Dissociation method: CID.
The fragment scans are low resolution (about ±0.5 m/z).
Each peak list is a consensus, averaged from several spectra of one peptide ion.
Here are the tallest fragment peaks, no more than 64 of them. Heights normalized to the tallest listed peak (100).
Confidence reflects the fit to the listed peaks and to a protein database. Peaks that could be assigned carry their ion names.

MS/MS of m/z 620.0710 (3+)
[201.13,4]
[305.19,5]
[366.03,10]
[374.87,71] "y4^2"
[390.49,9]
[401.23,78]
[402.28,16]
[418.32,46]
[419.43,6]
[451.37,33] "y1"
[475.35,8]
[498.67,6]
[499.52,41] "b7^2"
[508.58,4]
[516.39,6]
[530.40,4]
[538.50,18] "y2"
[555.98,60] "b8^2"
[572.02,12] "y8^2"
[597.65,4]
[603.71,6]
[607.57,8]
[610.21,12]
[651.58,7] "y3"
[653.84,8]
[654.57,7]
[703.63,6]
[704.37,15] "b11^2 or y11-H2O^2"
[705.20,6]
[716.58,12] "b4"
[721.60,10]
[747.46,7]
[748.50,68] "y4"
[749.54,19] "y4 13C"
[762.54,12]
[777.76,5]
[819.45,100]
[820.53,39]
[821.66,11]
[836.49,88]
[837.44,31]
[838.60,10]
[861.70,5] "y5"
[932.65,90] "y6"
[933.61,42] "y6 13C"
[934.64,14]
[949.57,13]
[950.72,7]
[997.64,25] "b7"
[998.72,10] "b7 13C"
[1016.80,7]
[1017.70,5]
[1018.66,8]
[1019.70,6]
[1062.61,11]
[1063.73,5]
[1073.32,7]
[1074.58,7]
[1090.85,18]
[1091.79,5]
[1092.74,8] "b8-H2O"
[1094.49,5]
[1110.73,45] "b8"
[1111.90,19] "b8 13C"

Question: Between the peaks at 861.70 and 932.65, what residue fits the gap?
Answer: They sit 70.95 apart, and that matches alanine (A) (residue mass 71.04).

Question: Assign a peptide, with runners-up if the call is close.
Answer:
* [iTRAQ8plex]-QGLIPLAIPLSK[iTRAQ8plex] (prob. 0.99)

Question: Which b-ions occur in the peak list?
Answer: b4, b7 and b8.

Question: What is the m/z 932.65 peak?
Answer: Assignment for m/z 932.65: y6, i.e. the last 6 residues (AIPLSK), charge 1+.

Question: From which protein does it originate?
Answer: Protein IN CHLOROPLAST ATPASE BIOGENESIS, chloroplastic (PAB, Q94JY0), residues 67 to 78.

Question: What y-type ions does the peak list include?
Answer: y1, y2, y3, y4, y5, y6 and y8.